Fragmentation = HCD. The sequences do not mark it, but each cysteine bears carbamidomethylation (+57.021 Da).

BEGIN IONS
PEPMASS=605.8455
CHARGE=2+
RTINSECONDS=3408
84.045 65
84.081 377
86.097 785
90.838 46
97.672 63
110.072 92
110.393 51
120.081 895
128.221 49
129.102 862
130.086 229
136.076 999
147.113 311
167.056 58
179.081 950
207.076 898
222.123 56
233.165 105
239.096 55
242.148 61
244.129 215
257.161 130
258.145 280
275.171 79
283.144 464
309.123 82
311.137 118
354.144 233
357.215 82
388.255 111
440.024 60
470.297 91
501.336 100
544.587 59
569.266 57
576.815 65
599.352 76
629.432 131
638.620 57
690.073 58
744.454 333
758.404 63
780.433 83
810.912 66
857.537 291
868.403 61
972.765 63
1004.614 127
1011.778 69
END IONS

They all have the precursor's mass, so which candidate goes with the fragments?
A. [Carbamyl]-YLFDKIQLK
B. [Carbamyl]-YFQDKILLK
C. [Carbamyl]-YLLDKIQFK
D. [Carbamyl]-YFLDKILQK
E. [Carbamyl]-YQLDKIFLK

Best fit: D

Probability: 99%
Identified fragments: 84.05: immonium Q-NH3, 84.08: immonium K-NH3, 86.10: immonium L/I, 120.08: immonium F, 129.10: y1-H2O, 130.09: y1-NH3, 136.08: immonium Y, 147.11: y1, 179.08: a1, 207.08: b1, 242.15: internal-LQ, 244.13: internal-DK, 257.16: y2-H2O, 258.15: y2-NH3, 275.17: y2, 354.14: b2, 357.22: internal-LDK, 388.26: y3, 470.30: internal-LDKI, 501.34: y4, 629.43: y5, 744.45: y6, 857.54: y7, 1004.61: y8